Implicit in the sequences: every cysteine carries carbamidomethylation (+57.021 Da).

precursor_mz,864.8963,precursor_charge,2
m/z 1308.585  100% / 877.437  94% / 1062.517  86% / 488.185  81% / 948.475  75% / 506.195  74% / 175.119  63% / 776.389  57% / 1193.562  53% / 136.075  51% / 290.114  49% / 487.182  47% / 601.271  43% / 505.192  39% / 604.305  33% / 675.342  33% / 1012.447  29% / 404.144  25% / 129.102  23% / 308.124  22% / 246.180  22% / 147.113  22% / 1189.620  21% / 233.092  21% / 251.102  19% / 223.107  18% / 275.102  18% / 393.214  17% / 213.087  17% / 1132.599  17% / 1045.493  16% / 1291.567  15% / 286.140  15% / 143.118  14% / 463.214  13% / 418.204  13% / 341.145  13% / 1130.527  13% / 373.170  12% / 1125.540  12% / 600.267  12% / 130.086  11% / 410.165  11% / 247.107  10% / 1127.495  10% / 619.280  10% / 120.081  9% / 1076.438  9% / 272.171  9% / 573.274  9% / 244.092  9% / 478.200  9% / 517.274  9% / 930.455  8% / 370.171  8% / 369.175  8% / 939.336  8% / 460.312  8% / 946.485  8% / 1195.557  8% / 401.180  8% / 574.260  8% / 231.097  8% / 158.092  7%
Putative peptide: YSGIDMNATTASVQDR, probability 99%
Modifications: none
Monoisotopic mass: 1727.7785 Da
Precursor mass error: -0.2 ppm
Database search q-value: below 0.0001
Interpreted peaks: imm. Y (136.075), y1-NH3 (158.092), y1 (175.119), a2 (223.107), b2-H2O (233.092), internal-QD (244.092), b2 (251.102), internal-GID (286.140), b3-H2O (290.114), b3 (308.124), internal-SGID (373.170), y3-NH3 (401.180), y3 (418.204), y4 (517.274), y5 (604.305), y6 (675.342), y7 (776.389), y8 (877.437), y9-H2O (930.455), y9 (948.475), y10-NH3 (1045.493), y10 (1062.517), y11 (1193.562), y12-NH3 (1291.567), y12 (1308.585)

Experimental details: In terms of species, the sample is from Schistosoma mansoni. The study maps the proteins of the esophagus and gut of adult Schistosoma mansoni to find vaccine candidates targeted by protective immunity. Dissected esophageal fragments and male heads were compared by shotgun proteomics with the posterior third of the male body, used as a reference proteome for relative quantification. Recorded for this sample: material: male posterior third (back end); time: adult, 45 days after mouse infection; sex: male. Protease used: trypsin.